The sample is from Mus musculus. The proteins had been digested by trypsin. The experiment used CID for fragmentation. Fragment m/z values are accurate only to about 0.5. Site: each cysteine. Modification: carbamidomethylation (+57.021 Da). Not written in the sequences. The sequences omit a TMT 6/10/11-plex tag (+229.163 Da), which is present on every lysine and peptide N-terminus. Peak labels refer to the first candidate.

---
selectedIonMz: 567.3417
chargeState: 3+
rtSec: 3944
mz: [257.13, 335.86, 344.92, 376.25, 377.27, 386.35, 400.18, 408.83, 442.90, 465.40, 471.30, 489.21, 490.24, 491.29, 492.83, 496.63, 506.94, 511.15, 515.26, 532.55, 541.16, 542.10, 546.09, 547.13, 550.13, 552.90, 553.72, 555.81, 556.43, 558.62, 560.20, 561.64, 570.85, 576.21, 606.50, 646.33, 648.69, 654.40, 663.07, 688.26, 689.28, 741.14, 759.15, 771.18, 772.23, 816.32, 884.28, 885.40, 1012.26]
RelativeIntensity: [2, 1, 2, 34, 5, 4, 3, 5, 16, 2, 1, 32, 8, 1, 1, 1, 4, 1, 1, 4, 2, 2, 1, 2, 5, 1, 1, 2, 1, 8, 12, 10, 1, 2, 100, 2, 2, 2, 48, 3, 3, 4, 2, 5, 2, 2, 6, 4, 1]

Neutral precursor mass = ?
Taking the proton mass 1.00728 off the m/z and then multiplying by 3 gives 1699.003 Da.

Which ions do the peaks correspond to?
376.25	y1 +K
489.21	y2 +I
560.20	y3 +A
688.26	y4 +Q
408.83	y5²⁺ +Q
771.18	b6
884.28	b7 +I
442.90	b7²⁺
606.50	b10²⁺ +QQA
663.07	b11²⁺ +I
377.27	y1 isotope
490.24	y2 isotope
772.23	b6 isotope

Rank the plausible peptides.
#1 DAVNAAIQQAIK 0.99

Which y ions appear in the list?
y1, y2, y3, y4 and y5.